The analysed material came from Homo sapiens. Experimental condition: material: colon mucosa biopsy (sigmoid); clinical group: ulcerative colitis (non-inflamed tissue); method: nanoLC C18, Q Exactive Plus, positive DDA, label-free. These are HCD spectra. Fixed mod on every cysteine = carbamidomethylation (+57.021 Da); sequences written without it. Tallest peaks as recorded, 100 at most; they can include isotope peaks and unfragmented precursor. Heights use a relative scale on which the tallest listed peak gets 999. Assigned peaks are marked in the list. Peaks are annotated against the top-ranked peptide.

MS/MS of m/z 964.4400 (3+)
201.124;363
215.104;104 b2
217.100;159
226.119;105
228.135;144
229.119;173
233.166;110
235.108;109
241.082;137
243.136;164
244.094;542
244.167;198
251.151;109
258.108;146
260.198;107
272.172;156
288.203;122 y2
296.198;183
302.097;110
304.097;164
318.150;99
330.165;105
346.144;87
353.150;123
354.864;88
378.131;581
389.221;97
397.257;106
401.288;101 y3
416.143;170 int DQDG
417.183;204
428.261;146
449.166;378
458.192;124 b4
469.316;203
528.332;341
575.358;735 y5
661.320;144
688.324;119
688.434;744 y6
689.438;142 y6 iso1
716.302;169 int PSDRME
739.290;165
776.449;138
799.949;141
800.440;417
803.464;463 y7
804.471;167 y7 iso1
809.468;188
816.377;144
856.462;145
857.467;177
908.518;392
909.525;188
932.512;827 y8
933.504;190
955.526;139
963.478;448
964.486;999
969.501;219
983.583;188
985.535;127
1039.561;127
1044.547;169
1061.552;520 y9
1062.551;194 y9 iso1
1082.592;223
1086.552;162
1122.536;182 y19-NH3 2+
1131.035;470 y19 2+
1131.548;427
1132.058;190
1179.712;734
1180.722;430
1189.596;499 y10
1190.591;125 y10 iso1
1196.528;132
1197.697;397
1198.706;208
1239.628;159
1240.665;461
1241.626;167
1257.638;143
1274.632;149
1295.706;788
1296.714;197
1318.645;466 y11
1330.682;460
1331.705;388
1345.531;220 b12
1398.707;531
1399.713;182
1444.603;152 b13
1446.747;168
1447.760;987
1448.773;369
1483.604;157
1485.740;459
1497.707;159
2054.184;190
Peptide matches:
1. VDQDGDPSDRMEVQEQEEDISSLIR via the M+1 peak	high
PTMs: none; Calculated mass: 2889.2934 Da; Protein match: DNA-dependent protein kinase catalytic subunit (PRKDC, P78527); Organism: Homo sapiens; Measured neutral mass: 2890.298 Da (M+1 peak); Order not shown by the fragments: V1-D2, Q3-D4, G5-D6, P7-E12, I24-R25